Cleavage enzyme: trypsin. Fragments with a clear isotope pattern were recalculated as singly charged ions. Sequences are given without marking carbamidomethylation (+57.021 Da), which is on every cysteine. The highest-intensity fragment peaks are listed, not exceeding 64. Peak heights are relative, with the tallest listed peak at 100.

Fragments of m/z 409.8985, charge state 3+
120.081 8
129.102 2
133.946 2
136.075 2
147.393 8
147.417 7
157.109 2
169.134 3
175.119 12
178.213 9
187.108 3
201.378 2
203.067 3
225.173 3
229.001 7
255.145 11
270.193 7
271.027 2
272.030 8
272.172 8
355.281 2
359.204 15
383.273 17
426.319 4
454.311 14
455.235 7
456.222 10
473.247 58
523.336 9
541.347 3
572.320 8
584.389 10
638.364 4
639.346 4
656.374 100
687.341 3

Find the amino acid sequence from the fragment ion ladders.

Precursor neutral mass is 1226.674 Da (m/z 409.8985, charge state 3+).

From the C-terminus, the y series, with water plus one proton (19.018) as its origin:
y1 175.119: +156.101 = R
y2 272.172: +97.053 = P
y3 359.204: +87.032 = S
y4 473.247: +114.043 = N
y5 572.320: +99.073 = V
y6 687.341: +115.021 = D
Gap from the last y ion to MH+: 540.34 = a stretch of undetermined residues

Take a proton (1.007) as the start and read the b series from the N-terminus:
b2 270.193: +269.186 = perhaps L/I + R (order unknown)
b3 383.273: +113.080 = L/I
b4 454.311: +71.038 = A
b5 541.347: +87.036 = S
b6 656.374: +115.027 = D

Combined: {269.186}LASDVNSPR. These steps give only the mass of each gap. L stands for leucine or isoleucine, which have the same mass.

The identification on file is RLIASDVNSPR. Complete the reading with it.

RL weighs 269.185, for the gap of 269.186.
Whole peptide: calculated 1226.673 Da, measured 1226.674.

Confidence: very strong, 99%
Annotation: 175.119 y1; 272.172 y2; 359.204 y3; 473.247 y4; 572.320 y5; 687.341 y6; 270.193 b2; 383.273 b3; 454.311 b4; 541.347 b5; 656.374 b6; 157.109 y1-H2O; 255.145 y2-NH3; 455.235 y4-H2O; 456.222 y4-NH3; 523.336 b5-H2O; 638.364 b6-H2O; 639.346 b6-NH3; 355.281 a3; 426.319 a4; 203.067 int(SD)